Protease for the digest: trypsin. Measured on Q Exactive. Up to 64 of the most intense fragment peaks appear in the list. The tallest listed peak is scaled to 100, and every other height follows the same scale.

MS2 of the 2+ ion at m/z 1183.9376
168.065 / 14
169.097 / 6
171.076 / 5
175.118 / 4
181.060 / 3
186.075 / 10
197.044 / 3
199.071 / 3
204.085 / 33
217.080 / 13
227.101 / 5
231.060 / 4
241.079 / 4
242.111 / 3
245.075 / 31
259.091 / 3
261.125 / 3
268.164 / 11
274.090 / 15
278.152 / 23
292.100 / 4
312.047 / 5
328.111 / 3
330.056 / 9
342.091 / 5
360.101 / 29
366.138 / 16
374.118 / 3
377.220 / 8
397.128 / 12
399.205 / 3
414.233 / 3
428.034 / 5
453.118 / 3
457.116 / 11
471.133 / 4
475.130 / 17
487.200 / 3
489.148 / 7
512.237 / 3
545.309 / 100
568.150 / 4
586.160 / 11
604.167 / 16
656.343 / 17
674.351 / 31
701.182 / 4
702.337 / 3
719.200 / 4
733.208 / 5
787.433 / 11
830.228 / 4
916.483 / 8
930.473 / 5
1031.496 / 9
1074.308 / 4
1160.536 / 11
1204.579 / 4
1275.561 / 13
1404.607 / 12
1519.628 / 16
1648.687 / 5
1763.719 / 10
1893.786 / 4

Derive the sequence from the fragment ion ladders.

Charge 2+ and m/z 1183.9376 put the neutral mass of the precursor at 2365.861 Da.

y ladder as read from the C-terminus, with water plus a proton (19.018) as the base:
y2 278.152: +259.134 = possibly K + M
y3 377.220: +99.068 = V
y5 545.309: +168.089 = possibly A + P
y6 674.351: +129.042 = E
y7 787.433: +113.082 = L/I
y8 916.483: +129.050 = E
y9 1031.496: +115.013 = D
y10 1160.536: +129.040 = E
y11 1275.561: +115.025 = D
y12 1404.607: +129.046 = E
y13 1519.628: +115.021 = D
y14 1648.687: +129.059 = E
y15 1763.719: +115.032 = D
Subtracting the last y ion from MH+: 603.15 = an open gap

b ions in order from the N-terminus, measured from a proton (1.007):
b2 245.075: +244.068 = possibly D + E
b3 360.101: +115.026 = D
b4 475.130: +115.029 = D
b5 604.167: +129.037 = E
b6 719.200: +115.033 = D

Putting the steps together: (244.068 Da)DDEDEDEDEDELE(168.089 Da)V(259.134 Da). This is not a full sequence. Each L may be isoleucine.

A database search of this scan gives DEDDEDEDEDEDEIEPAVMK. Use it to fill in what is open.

244.068 = DE (calculated 244.070)
168.089 = PA (calculated 168.090)
259.134 = MK (calculated 259.135)
Whole peptide: calculated 2365.875 Da, measured 2365.861.

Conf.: secure, 99%
Marked peaks: internal-PA (169.097); a2 (217.080); internal-EP (227.101); internal-DD (231.060); b2 (245.075); y2-NH3 (261.125); internal-PAV (268.164); y2 (278.152); b3-H2O (342.091); b3 (360.101); internal-EDE (374.118); y3 (377.220); internal-PAVM (399.205); b4-H2O (457.116); b4 (475.130); internal-EDEI (487.200); y5 (545.309); b5-H2O (586.160); b5 (604.167); y6-H2O (656.343); y6 (674.351); b6-H2O (701.182); b6 (719.200); y7 (787.433); b7-H2O (830.228); y8 (916.483); y9 (1031.496); b9-H2O (1074.308); y10 (1160.536); y11 (1275.561); y12 (1404.607); y13 (1519.628); y14 (1648.687); y15 (1763.719)